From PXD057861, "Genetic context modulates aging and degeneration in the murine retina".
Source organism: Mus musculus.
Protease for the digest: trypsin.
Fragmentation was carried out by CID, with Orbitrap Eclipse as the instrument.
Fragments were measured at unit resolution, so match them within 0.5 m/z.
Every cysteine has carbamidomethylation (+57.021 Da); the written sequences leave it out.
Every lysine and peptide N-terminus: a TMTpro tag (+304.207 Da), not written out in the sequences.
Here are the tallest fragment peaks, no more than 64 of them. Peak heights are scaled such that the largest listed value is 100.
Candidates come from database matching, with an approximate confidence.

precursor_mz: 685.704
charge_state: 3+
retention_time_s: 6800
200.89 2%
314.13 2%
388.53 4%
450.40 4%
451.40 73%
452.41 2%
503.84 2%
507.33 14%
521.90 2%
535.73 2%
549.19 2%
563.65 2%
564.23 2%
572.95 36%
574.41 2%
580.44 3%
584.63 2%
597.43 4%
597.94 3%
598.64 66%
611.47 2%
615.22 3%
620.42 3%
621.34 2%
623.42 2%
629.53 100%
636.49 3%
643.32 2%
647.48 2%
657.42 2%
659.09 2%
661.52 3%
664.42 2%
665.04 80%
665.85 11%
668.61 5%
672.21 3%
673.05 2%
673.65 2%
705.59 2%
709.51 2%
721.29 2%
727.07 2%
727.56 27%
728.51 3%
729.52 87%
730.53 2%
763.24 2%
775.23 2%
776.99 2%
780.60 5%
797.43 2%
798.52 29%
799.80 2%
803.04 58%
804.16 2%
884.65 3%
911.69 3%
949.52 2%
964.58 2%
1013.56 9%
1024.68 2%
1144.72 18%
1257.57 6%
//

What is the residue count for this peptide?
Peptide length = 12 residues.

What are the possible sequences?
SYLSEEMIAEFK (0.99)

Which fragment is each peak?
b8(2+) (629.53); b10(2+) (729.52); b9(2+) (665.04); y1 (451.40); y2 (598.64); b11(2+) (803.04); b7(2+) (572.95); y4 (798.52); y3 (727.56); b7 (1144.72); b6(2+) (507.33); b6 (1013.56); b8 (1257.57); b3 (668.61); y4-H2O (780.60); b5 (884.65); b8-H2O(2+) (620.42); y2-H2O (580.44); y5 (911.69); y3 isotope (728.51); y1 isotope (452.41)

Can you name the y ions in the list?
y1, y2, y3, y4 and y5.

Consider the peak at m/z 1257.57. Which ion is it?
The annotation at m/z 1257.57 is b8, which stands for the first 8 residues (SYLSEEMI), charge 1+.